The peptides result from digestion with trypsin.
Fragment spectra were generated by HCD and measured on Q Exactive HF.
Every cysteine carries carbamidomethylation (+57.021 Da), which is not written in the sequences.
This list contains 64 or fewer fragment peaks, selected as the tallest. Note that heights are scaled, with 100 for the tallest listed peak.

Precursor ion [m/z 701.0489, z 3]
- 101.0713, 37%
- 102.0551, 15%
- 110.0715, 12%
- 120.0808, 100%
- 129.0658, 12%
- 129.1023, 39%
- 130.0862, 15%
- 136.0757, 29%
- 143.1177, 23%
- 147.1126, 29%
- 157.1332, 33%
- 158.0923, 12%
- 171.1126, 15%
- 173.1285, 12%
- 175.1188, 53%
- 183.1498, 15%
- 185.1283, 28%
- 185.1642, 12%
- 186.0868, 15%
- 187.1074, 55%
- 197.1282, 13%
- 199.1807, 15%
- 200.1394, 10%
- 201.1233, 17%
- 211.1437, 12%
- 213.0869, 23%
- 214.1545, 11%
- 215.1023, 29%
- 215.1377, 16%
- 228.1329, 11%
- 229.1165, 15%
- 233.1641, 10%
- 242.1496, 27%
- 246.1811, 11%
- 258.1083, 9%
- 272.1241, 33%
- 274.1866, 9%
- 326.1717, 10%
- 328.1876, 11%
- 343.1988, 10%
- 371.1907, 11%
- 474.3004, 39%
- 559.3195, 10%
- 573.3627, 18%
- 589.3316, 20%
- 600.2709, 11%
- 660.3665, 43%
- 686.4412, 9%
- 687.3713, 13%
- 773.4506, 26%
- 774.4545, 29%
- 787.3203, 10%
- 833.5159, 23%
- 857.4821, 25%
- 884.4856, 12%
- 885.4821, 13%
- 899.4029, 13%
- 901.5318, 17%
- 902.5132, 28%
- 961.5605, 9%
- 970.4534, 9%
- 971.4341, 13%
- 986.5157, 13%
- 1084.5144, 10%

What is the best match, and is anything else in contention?
DVGVANAGSQAGLQFIVDLVK 0.99

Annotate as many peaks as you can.
101.0713 imm(Q)
120.0808 imm(F)
129.1023 y1-H2O+
130.0862 y1-NH3+
147.1126 y1+
187.1074 a2+
215.1023 b2+
228.1329 int(GVA)
242.1496 int(AGL)
246.1811 y2+
272.1241 b3+
328.1876 int(IVD)
343.1988 a4+
371.1907 b4+
474.3004 y4+
573.3627 y5+
686.4412 y6+
773.4506 y15++
833.5159 y7+
961.5605 y8+
970.4534 b11+

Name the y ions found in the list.
y1, y2, y4, y5, y6, y7, y8 and y15.

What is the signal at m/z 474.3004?
m/z 474.3004 corresponds to y4+, i.e. the last 4 residues (DLVK), charge 1+.